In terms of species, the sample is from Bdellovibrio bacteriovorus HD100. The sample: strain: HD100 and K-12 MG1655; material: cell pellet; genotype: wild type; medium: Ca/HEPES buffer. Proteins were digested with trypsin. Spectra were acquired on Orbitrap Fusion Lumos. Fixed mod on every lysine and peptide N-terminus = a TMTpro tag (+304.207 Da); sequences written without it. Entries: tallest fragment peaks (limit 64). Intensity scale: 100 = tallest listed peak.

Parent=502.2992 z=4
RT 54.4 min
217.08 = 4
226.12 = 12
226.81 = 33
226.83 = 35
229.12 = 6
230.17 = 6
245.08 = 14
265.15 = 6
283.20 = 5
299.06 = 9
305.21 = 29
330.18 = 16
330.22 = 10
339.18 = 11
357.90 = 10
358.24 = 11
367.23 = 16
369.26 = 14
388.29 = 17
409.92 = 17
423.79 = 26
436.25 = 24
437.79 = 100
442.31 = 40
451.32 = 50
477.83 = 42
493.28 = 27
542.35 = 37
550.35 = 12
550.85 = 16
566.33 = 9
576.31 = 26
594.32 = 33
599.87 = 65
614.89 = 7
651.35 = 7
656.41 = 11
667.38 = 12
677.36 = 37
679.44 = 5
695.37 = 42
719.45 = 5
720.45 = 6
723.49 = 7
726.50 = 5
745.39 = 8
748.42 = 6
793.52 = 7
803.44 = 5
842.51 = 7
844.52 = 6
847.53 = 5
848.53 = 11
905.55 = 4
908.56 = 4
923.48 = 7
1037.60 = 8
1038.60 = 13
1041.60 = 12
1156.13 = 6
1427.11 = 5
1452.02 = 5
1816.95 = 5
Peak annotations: y1 = 451.32, y2^2+ = 442.31, y3^2+ = 477.83, y4^2+ = 542.35, y5^2+ = 599.87, y6^2+ = 656.41, b1 = 436.25, b2 = 493.28, b3 = 594.32, b4 = 695.37, b6 = 923.48, b3-18 = 576.31, b4-18 = 677.36, a3 = 566.33, a4 = 667.38, internal DE-28 = 217.08, internal LD = 229.12, internal DE = 245.08, internal DEAK = 748.42, intact tag = 305.21
Rank 1: MGTTLDEAKK (confidence 0.99)
Precursor error: -1.1 ppm | Intensity explained: 49% | Bonds covered: 9 of 9 | Source protein: Inosine-5'-monophosphate dehydrogenase (guaB, Q6MLD1) | Precursor neutral mass: 2005.168 Da | Residues whose order the peaks leave open: none